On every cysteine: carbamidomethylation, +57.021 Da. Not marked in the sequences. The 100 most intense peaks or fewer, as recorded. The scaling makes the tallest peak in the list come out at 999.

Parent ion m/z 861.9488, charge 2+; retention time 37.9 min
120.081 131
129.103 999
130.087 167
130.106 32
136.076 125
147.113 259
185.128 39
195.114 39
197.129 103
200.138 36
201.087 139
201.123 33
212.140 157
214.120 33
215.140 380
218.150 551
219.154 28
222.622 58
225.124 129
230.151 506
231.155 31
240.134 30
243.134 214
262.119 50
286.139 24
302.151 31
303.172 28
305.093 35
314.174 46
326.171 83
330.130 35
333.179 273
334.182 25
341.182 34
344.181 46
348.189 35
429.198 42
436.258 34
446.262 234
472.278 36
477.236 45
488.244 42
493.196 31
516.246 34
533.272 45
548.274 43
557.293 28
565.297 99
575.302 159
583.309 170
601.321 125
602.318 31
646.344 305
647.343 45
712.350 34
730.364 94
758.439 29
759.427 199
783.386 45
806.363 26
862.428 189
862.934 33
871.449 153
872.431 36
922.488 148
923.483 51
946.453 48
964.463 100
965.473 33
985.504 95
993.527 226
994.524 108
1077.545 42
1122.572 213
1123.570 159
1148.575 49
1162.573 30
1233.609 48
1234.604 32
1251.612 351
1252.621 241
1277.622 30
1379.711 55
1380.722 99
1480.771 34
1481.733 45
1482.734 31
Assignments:
  147.11 y1 +K
  218.15 y2 +A
  333.18 y3 +D
  446.26 y4 +L
  575.30 y5 +E
  646.34 y6 +A
  759.43 y7 +I
  922.49 y8 +Y
  993.53 y9 +A
  1122.57 y10 +E
  1251.61 y11 +E
  1379.71 y12 +K
  1480.77 y13 +T
  243.13 b2 +EL
  344.18 b3 +T
  472.28 b4 +K
  601.32 b5 +E
  730.36 b6 +E
  964.46 b8 +AY
  1077.55 b9 +I
  1148.58 b10 +A
  1277.62 b11 +E
  129.10 y1-H2O
  130.09 y1-NH3
  200.14 y2-H2O
  201.12 y2-NH3
  557.29 y5-H2O
  1233.61 y11-H2O
  225.12 b2-H2O
  326.17 b3-H2O
  583.31 b5-H2O
  712.35 b6-H2O
  783.39 b7-H2O
  946.45 b8-H2O
  215.14 a2
  185.13 int IA
  201.09 int EA
  212.14 int TK-H2O
  230.15 int TK
  314.17 int IAE
  330.13 int EEA
  429.20 int AELD
  477.24 int EAYI
  493.20 int EEAY
  136.08 imm Y
  130.11 y1-H2O 13C
  219.15 y2 13C
  231.16 int TK 13C
  334.18 y3 13C
  647.34 y6 13C
  923.48 y8 13C
  965.47 b8 13C
  994.52 y9 13C
  1123.57 y10 13C
  1234.60 y11-H2O 13C
  1252.62 y11 13C
Assignment: ELTKEEAYIAELDAK
How sure: 99%
PTMs: none
Formula: C76H123N17O28
Precursor error: +6.2 ppm
Matched intensity: 82%
Source protein: ATP citrate synthase (acl2, A0A8S8ZNP2)
Location: 297-311
Organism: Sordaria macrospora
Order not fixed by the main ion series: E1-L2

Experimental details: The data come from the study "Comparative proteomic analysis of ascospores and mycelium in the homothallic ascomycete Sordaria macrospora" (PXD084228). Sample: Sordaria macrospora. Sample conditions: genotype: wild type; medium: SWG medium. Peptides were generated by digestion with trypsin. Instrument: Q Exactive HF; fragmentation: HCD.